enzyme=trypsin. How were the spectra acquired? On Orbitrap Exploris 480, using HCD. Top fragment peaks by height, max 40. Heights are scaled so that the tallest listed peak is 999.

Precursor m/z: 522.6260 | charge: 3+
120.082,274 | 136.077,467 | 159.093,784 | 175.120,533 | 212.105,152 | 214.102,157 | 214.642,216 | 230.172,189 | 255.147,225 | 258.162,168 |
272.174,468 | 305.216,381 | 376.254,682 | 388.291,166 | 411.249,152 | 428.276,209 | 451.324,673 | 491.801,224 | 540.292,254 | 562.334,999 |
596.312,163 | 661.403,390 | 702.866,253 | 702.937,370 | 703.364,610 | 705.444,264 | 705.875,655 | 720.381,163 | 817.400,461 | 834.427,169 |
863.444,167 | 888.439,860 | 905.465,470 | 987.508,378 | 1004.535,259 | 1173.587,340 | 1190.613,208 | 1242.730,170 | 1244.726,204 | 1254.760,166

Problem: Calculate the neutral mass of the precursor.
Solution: Mass (neutral) 1564.856 Da, computed as (m/z − 1.00728) × 3.

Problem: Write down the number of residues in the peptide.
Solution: 10 residues in total.

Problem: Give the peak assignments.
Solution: 175.120: y1 +R; 272.174: y2 +P; 428.276: y3 +R; 214.642: y3++; 720.381: y5 +YE; 834.427: y6 +N; 905.465: y7 +A; 1004.535: y8 +V; 1190.613: y9 +W; 376.254: b1 +(+304.21)-A; 562.334: b2 +W; 661.403: b3 +V; 255.147: y2-NH3; 411.249: y3-NH3; 540.292: y4-NH3; 703.364: y5-NH3; 817.400: y6-NH3; 888.439: y7-NH3; 987.508: y8-NH3; 1173.587: y9-NH3; 136.077: Imm-Y; 159.093: Imm-W; 305.216: cleaved tag

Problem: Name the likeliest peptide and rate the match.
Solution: (+304.21)-AWVANYERPR (confident)

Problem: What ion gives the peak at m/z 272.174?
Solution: The ion y2 gives the peak at m/z 272.174; it corresponds to the last 2 residues (PR), charge 1+.

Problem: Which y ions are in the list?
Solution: y1, y2, y3, y5, y6, y7, y8 and y9.